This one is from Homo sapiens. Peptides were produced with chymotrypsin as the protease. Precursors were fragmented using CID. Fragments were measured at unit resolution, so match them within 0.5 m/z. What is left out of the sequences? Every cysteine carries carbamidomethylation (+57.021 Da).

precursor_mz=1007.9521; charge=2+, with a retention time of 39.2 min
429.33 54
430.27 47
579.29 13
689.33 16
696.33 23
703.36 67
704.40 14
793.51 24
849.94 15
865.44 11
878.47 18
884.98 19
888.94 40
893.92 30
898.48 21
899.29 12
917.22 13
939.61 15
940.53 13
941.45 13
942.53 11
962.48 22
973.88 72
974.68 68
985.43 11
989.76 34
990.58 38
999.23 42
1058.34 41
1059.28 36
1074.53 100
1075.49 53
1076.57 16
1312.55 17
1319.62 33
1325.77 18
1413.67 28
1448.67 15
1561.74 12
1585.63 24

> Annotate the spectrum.
y5 430.27, y10 962.48, y14 1319.62, y15 +E 1448.67, y16 +L 1561.74, y17^2+ +H 849.94, y18^2+ +G 878.47, b6 696.33, b13 1413.67, b15 +GD 1585.63, b15^2+ 793.51, b17^2+ +SG 865.44, b18^2+ +G 893.92, parent-H2O^2+ 999.23

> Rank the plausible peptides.
* CVGHLEGGKDTCVGDSGGPL [confident, 99%]

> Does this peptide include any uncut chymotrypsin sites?
Total missed: 1 (after L5).

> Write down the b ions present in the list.
b6, b13, b15, b17 and b18.

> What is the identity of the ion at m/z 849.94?
The peak at m/z 849.94 is assigned to y17^2+, which represents the last 17 residues (HLEGGKDTCVGDSGGPL), charge 2+.

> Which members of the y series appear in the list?
y5, y10, y14, y15, y16, y17 and y18.